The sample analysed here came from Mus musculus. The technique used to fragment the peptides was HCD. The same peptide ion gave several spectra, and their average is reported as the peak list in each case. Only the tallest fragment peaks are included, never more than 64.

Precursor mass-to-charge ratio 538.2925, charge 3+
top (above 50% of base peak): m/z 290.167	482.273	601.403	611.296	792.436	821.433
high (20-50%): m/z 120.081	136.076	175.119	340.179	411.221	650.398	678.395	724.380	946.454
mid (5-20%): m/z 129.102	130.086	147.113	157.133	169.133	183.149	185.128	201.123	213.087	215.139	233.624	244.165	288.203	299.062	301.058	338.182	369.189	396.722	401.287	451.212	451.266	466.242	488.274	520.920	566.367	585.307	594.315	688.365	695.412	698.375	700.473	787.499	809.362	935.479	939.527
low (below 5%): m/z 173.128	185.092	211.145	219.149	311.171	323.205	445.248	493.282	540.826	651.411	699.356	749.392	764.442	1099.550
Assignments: 175.119 = y1, 338.182 = y2, 451.266 = y3, 611.296 = y4, 724.380 = y5, 821.433 = y6, 411.221 = y6(2+), 935.479 = y7, 369.189 = b3, 482.273 = b4, 290.167 = b5(2+), 678.395 = b6, 792.436 = b7, 396.722 = b7(2+), 445.248 = b8(2+), 493.282 = b9-NH3(2+), 650.398 = a6, 764.442 = a7, 183.149 = int. IP-CO, 211.145 = int. IP, 311.171 = int. PVN, 136.076 = Imm-Y, 651.411 = a6+i
Possible peptides:
1. PRDIPVNPLC[Carbamidomethyl]IYR | high
Mods: carbamidomethylation on C10; Formula: C72H117N21O19S; Monoisotopic mass: 1611.8555 Da; Intensity explained: 59%; Cleavages seen: 10 of 12; Source protein: Antithrombin-III (Serpinc1, P32261); Residues: 45-57